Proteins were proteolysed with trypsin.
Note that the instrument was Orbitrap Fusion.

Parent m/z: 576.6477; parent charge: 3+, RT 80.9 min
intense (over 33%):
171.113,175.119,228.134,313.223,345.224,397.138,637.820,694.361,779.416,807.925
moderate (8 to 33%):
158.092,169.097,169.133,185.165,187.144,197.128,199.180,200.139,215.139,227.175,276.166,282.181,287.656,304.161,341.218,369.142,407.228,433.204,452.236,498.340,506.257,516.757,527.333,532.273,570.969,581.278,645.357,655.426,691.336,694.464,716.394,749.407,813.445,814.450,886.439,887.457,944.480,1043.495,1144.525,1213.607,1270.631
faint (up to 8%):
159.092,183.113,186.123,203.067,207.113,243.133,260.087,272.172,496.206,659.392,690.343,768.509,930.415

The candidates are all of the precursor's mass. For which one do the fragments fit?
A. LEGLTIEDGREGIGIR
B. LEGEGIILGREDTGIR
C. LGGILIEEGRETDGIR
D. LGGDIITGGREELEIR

Answer: C (LGGILIEEGRETDGIR).

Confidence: 99%
Annotation: {"694.361": "y12++", "807.925": "y15++", "345.224": "y3+", "175.119": "y1+", "228.134": "b3+", "637.820": "y11++", "313.223": "a4+", "779.416": "y14++", "171.113": "b2+", "581.278": "y10++", "199.180": "IL-CO internal", "341.218": "b4+", "452.236": "y8++", "516.757": "y9++", "200.139": "a3+", "215.139": "IE-CO internal", "158.092": "y1-NH3+", "227.175": "IL internal", "1144.525": "y10-NH3+", "570.969": "parent-NH3+++", "886.439": "y8-NH3+", "690.343": "y6+", "243.133": "IE internal"}